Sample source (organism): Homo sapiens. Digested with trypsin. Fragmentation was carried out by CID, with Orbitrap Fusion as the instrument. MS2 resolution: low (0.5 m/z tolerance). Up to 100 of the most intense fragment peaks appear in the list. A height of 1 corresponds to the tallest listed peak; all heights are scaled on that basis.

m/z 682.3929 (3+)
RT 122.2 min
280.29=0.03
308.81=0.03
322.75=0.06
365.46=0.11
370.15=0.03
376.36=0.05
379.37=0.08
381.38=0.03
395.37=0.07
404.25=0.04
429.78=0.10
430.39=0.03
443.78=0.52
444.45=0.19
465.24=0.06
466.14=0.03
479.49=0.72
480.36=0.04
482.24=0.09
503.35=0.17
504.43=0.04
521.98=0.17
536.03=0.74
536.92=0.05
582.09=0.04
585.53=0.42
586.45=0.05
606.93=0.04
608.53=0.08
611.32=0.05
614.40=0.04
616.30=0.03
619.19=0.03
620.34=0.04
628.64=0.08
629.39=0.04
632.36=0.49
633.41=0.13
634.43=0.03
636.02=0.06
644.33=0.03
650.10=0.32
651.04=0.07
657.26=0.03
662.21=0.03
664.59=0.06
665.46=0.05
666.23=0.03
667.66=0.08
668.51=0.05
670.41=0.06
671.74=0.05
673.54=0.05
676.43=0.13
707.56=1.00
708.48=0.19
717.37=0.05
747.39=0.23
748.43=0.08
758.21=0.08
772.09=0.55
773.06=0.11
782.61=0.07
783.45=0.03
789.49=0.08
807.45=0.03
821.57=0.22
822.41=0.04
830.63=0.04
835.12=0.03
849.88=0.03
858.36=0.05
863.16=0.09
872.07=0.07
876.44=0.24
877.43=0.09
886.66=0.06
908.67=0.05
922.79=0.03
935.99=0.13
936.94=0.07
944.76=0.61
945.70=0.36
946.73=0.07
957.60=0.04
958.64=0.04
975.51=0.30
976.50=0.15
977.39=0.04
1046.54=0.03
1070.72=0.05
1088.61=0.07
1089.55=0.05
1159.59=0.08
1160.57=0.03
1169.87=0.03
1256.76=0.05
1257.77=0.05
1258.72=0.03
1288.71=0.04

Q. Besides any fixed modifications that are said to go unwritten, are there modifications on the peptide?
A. Affirmative: a TMT 6/10/11-plex tag on the N-terminus and a TMT 6/10/11-plex tag on K1.

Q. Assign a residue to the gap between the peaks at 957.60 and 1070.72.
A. The step is 113.12; leucine or isoleucine (L/I) has residue mass 113.08 and matches it.

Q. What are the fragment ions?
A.
| m/z | ion |
|---|---|
| 379.37 | b3(2+) |
| 404.25 | y3 |
| 429.78 | y7-H2O(2+) |
| 443.78 | b4(2+) |
| 479.49 | b5(2+) |
| 503.35 | y4 |
| 504.43 | y4+i |
| 536.03 | b6(2+) |
| 585.53 | b7(2+) |
| 614.40 | y5-H2O |
| 632.36 | y5 |
| 633.41 | y5+i |
| 650.10 | b8(2+) |
| 676.43 | precursor-H2O(3+) |
| 707.56 | b9(2+) |
| 747.39 | y6 |
| 748.43 | y6+i |
| 772.09 | b10(2+) |
| 821.57 | b11(2+) |
| 863.16 | b12-H2O(2+) |
| 872.07 | b12(2+) |
| 876.44 | y7 |
| 877.43 | y7+i |
| 886.66 | b4 |
| 935.99 | b13(2+) |
| 957.60 | b5 |
| 975.51 | y8 |
| 976.50 | y8+i |
| 1070.72 | b6 |
| 1088.61 | y9 |
| 1089.55 | y9+i |
| 1159.59 | y10 |
| 1160.57 | y10+i |
| 1169.87 | b7 |
| 1288.71 | y11 |

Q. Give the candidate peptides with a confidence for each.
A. [+229.1629]-K[+229.1629]GLEAIVEDEVTQR
How sure: 99%

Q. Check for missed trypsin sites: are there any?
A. missed=1; after K1.

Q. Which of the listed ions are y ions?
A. y3, y4, y5, y6, y7, y8, y9, y10 and y11.